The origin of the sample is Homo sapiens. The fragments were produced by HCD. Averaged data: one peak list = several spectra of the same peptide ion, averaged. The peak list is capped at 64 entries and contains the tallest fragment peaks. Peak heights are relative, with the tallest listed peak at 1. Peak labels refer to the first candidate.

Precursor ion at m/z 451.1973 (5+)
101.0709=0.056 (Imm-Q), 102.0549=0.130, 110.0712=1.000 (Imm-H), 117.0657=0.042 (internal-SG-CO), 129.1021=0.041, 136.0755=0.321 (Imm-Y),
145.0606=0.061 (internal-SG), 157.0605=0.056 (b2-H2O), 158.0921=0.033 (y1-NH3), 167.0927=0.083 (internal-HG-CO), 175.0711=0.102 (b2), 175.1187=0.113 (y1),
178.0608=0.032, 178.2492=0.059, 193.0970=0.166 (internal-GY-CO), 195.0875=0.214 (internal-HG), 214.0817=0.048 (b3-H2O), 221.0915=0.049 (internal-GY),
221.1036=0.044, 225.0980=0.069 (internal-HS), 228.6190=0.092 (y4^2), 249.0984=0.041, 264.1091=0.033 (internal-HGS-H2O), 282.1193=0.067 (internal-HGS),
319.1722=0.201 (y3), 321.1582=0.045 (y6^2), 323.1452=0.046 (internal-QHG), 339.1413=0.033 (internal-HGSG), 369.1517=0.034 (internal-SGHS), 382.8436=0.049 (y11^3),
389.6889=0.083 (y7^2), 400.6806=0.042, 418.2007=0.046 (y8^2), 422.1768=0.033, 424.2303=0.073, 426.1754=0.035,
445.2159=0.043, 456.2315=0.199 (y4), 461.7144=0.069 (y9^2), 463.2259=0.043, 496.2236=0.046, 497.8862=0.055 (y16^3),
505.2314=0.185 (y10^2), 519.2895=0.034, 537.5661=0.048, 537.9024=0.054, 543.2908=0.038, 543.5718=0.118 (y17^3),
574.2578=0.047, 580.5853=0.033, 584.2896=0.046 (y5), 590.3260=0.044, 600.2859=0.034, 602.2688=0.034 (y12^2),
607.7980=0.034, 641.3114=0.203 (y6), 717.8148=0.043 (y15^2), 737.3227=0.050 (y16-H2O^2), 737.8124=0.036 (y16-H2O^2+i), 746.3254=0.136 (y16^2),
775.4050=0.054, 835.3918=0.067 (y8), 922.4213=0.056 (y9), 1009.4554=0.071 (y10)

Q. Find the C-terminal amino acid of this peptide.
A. The residue is arginine (R).

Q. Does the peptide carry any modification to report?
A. None.

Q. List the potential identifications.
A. {"SSGYTQHGSGSGHSSGHGQHGSR": "99%"}